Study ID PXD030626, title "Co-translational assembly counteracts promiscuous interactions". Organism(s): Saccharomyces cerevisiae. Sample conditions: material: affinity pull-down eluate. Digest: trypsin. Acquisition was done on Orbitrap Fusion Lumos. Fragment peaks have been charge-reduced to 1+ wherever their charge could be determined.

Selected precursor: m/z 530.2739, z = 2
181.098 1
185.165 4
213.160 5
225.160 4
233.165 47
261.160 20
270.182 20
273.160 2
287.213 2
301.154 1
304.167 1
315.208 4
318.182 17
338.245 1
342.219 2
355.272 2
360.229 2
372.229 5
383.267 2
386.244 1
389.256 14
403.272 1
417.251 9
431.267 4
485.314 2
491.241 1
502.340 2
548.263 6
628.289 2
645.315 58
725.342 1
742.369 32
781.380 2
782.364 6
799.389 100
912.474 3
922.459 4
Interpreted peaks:
799.39 y8+
645.32 y6+
233.17 a2+
742.37 y7+
261.16 b2+
318.18 b3+
782.36 y8-NH3+
548.26 y5+
912.47 y9+
628.29 y6-NH3+
725.34 y7-NH3+
491.24 y4+
Match: FIGPPGNAMR, 99%
Chemical formula: C47H74N14O12S
Calculated mass: 1058.5331 Da
Precursor mass error: +0.1 ppm
Explained intensity: 75%
Bond coverage: 6 of 9
Order not fixed by the main ion series: N7-R10